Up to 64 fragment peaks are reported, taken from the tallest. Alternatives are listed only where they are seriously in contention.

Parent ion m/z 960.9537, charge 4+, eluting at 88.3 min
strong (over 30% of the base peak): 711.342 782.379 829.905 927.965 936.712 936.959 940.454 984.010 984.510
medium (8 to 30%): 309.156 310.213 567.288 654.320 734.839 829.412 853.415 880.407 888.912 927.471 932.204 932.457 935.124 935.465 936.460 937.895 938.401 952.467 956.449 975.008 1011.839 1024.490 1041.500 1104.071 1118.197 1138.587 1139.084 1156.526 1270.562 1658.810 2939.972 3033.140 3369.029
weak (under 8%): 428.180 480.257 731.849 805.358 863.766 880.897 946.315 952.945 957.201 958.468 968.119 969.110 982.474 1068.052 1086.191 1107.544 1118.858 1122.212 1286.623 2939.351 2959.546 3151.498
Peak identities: [(480.257, "y4"), (567.288, "y5 +S"), (654.320, "y6 +S"), (711.342, "y7 +G"), (782.379, "y8 +A"), (853.415, "y9 +A"), (940.454, "y10 +S"), (1041.500, "y11 +T"), (1156.526, "y12 +D"), (1270.562, "y13 +N"), (734.839, "y15(2+) +PT"), (937.895, "y19(2+)"), (829.412, "b14(2+)"), (927.471, "b16(2+) +PV"), (984.010, "b17(2+) +I"), (1068.052, "b19(2+) +PA"), (888.912, "y19-H3PO4(2+)"), (428.180, "b4-NH3"), (975.008, "b17-H2O(2+)"), (936.460, "p-H3PO4(4+)"), (956.449, "p-H2O(4+)"), (310.213, "PVI internal"), (936.712, "p-H3PO4(4+) iso1"), (936.959, "p-H3PO4(4+) iso2"), (984.510, "b17(2+) iso1")]
Possible peptides:
1. SKDNLYEQKPEEPVPVIPAAS(ph)PTNDTSAAGSSFASR - fairly high
Modifications: phosphorylation on S21; Mass error: -0.9 ppm; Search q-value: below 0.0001; Measured neutral mass: 3839.786 Da; Residues the ladder does not order: S1-V14, P15-V16, P18-A19, A20-S21, P22-T23, F33-R36

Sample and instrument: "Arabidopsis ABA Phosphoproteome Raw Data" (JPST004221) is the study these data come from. Source organism: Arabidopsis thaliana. Conditions of this sample: strain: Col-0; genotype: wild type; material: shoot; treatment: abscisic acid (ABA); dose: 50 µM; time: 90 min; extract: phosphopeptide enrichment (HAMMOC). Digestion: trypsin. Instrument used: Q Exactive. Fragmentation used: HCD.